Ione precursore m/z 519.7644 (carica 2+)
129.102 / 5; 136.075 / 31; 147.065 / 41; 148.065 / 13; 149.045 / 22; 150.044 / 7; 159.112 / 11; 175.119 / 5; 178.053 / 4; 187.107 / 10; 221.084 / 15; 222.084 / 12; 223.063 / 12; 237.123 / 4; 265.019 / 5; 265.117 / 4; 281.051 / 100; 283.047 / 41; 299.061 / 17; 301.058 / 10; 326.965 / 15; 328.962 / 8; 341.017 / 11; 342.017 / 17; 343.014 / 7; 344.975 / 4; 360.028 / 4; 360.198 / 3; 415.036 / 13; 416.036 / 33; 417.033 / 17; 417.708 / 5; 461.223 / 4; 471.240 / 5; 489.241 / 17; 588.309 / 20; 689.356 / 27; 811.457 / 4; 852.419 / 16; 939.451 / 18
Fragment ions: y1 +R 175.119; y3 +NA 360.198; y4 +E 489.241; y5 +V 588.309; y6 +T 689.356; y7 +Y 852.419; y8 +S 939.451; b2 +VS 187.107; y7-H2O^2 417.708; y8-H2O^2 461.223; a2 159.112; immonium Y 136.075
Match: VSYTVENAR - confident, 99%
PTMs: none | Calculated monoisotopic mass: 1037.5142 Da | Precursor mass error: +0.1 ppm | Share of listed intensity explained: 27% | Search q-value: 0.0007 | Order taken from the database: N7-A8

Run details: The sample: material: biological traces on historical clothing; extract: SDS-PAGE single band, trypsin digest. The enzyme used for digestion was trypsin. Data were collected on Orbitrap Astral.